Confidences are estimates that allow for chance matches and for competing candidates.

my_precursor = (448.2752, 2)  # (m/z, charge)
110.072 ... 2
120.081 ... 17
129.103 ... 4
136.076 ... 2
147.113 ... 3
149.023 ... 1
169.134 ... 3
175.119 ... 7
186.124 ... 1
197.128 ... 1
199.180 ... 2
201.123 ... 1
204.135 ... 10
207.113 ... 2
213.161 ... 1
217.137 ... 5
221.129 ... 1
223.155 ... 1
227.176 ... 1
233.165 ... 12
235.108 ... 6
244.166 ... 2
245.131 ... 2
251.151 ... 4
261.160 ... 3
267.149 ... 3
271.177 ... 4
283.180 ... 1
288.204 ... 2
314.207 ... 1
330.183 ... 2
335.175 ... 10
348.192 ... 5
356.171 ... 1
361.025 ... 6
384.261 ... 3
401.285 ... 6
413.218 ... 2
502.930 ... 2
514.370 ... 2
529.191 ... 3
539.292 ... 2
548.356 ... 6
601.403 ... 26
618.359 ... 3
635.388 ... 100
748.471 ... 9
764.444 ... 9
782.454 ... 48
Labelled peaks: y1 at 175.12, y2 at 288.20, y3 at 401.29, y4 at 548.36, y5 at 635.39, y6 at 782.45, b2 at 261.16, b3 at 348.19, y2-NH3 at 271.18, y3-NH3 at 384.26, y5-NH3 at 618.36, y6-H2O at 764.44, b3-H2O at 330.18, a2 at 233.17, internal LI-CO at 199.18, internal FS-CO at 207.11, internal LI at 227.18, internal FS at 235.11, Imm-F at 120.08
Putative IDs:
#1 LFSFLIR (confidence 95%)
Mods: none | Monoisotopic mass: 894.5327 Da | Precursor mass error: +3.5 ppm | Share of listed intensity explained: 68% | Bond coverage: 6 of 6 | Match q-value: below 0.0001 | Observed mass: 894.536 Da | Order not fixed by the main ion series: none

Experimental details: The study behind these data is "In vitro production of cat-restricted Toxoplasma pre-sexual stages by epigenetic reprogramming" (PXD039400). The study covers Homo sapiens and Toxoplasma gondii RH. Conditions of this sample: strain: RH AP2XII-1 mAID / AP2XI-2 mAID; material: infected human foreskin fibroblast cells; genotype: AP2XII-1 and AP2XI-2 conditional double knockdown (auxin-inducible degron); treatment: indole-3-acetic acid (AP2 depletion); time: 48 h; medium: DMEM with 10% fetal bovine serum. Protein cleavage by trypsin. The mass spectrometer used for acquisition was Q Exactive HF.